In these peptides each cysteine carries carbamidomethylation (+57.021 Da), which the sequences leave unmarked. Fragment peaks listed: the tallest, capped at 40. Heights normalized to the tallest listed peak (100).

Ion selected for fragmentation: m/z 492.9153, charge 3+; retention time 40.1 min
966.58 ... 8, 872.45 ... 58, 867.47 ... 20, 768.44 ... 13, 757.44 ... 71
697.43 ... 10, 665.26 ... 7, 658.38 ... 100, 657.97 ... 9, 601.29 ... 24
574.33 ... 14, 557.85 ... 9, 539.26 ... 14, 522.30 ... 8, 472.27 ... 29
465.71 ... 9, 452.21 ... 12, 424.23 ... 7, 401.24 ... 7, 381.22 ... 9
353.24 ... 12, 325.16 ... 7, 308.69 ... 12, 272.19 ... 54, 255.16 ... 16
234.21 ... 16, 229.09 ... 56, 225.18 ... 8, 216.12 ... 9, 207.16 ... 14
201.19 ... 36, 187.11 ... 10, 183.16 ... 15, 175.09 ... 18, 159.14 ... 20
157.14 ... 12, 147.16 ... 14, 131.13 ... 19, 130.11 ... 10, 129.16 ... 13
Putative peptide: ASGASHVVAASSAFSK 99%
Precursor mass error: -8.6 ppm
Intensity explained: 23%
Bond coverage: 11 of 15
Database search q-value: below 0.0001
Source protein: Electron transfer flavoprotein subunit alpha (AB1Y20_009893, A0AB34K792)
Protein positions: 91-106
Organism: Prymnesium parvum
Measured neutral mass: 1475.724 Da
Order taken from the database: A1-S2, A4-H6, A10-S11
Peak assignments: y1 (147.16) | y2 (234.21) | y3 (381.22) | y4 (452.21) | y5 (539.26) | y7 (697.43) | y8 (768.44) | y9 (867.47) | y10 (966.58) | b2 (159.14) | b3 (216.12) | y1-H2O (129.16) | y5-NH3 (522.30) | a2 (131.13)

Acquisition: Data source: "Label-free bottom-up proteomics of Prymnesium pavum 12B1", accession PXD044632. Species: Prymnesium parvum. The protease here was trypsin. The instrument was Orbitrap Fusion, and the fragmentation method was HCD. MS2 resolution: low (0.5 m/z tolerance).